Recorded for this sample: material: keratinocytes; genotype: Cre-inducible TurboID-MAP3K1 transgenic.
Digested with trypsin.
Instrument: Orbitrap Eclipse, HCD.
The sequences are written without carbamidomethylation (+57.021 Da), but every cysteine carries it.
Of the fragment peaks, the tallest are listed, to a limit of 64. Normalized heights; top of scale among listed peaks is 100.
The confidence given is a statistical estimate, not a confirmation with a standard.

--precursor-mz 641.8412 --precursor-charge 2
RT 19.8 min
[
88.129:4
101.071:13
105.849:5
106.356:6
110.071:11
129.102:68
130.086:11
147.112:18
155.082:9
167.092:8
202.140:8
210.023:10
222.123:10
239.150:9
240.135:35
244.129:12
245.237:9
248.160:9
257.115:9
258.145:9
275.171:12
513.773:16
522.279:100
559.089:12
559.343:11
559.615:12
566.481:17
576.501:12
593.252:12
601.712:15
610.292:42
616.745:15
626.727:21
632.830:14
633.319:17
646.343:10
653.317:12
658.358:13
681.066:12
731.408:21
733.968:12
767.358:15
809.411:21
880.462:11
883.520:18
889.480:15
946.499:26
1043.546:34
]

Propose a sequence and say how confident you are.
(pyro)-QKPGGTTNLQQK
Estimated probability: 99%

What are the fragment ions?
101.071 = immonium Q | 129.102 = y1-H2O | 130.086 = y1-NH3 | 147.112 = y1 | 155.082 = PG internal | 222.123 = b2-H2O | 240.135 = b2 | 258.145 = y2-NH3 | 275.171 = y2 | 513.773 = y10-NH3(2+) | 522.279 = y10(2+) | 632.830 = parent-H2O(2+) | 633.319 = parent-NH3(2+) | 653.317 = b7 | 731.408 = y6 | 767.358 = b8 | 880.462 = b9 | 889.480 = y8 | 946.499 = y9 | 1043.546 = y10